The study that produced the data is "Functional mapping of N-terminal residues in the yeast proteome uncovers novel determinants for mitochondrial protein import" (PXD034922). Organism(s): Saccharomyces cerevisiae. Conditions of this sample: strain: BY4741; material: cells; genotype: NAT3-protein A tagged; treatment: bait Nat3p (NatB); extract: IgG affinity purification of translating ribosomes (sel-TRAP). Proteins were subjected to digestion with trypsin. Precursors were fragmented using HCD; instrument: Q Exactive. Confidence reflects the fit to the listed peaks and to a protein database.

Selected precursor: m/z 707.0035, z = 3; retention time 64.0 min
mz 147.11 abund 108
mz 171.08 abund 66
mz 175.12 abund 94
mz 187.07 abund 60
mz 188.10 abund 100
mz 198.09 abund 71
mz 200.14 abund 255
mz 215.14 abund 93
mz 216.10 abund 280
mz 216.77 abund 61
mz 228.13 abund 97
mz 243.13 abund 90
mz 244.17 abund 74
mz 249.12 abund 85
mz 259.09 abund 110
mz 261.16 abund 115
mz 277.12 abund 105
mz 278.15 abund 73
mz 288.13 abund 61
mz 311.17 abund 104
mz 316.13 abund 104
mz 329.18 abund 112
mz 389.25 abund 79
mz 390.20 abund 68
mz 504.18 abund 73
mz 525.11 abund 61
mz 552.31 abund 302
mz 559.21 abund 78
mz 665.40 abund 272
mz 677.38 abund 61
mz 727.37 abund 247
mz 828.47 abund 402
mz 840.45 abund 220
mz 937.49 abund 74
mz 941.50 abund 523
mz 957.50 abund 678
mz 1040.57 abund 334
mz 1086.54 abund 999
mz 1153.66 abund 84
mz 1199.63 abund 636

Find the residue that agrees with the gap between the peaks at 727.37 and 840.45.
Peak-to-peak difference 113.08; matches leucine or isoleucine (L/I), residue mass 113.08.

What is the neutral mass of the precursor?
2117.989 Da, where the mass equals 3 times (m/z − 1.00728).

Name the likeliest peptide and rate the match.
EGFENMEEIVTLSHLENK
Conf.: almost certain
Close rivals: none in contention

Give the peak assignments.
[(147.11, "y1"), (261.16, "y2"), (390.20, "y3"), (727.37, "y6"), (840.45, "y7"), (941.50, "y8"), (1040.57, "y9"), (1153.66, "y10"), (187.07, "b2"), (316.13, "b3-H2O"), (559.21, "b5-H2O"), (504.18, "int(ENME)")]

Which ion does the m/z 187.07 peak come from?
The ion at m/z 187.07 is b2, corresponding to the first 2 residues (EG), charge 1+.

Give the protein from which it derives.
Protein HIR2 (HIR2, P32480), residues 767 to 784.